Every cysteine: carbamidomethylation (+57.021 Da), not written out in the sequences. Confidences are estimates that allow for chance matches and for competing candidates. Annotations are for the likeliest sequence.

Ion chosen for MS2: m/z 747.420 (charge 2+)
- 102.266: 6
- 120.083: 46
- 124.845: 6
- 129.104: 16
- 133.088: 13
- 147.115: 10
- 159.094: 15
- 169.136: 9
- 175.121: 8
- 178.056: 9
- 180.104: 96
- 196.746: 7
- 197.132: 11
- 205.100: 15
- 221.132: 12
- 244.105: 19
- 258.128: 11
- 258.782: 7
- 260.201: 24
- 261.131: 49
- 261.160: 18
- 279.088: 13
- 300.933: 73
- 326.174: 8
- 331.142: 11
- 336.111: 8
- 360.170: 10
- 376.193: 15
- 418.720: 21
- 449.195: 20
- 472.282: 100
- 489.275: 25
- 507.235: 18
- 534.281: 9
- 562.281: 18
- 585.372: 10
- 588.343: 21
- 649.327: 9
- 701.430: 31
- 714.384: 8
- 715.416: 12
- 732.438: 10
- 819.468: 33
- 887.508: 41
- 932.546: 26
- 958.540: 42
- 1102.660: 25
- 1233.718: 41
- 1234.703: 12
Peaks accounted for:
ion	m/z
imm. F	120.08
y1-H2O	129.10
y1	147.12
b2-CH4SO	197.13
y2	260.20
b2	261.13
internal IPD	326.17
internal M(ox)MG	336.11
b4	449.20
y4	472.28
a5	534.28
b5	562.28
y5	585.37
y6-NH3	715.42
y6	732.44
y7	819.47
y10	1102.66
y11	1233.72
What it could be:
1. IM(ox)MGLLSFIPDLK: confident
PTMs: oxidation on M2
Theoretical neutral mass: 1492.8033 Da
Share of listed intensity explained: 42%
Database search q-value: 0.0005
Order not fixed by the main ion series: I1-M2, P10-D11

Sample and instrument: Conditions of this sample: material: bacterial cells; medium: meat simulation medium; time: exponential growth phase. Peptides were generated by digestion with trypsin. The instrument was Q Exactive HF-X, and the fragmentation method was HCD.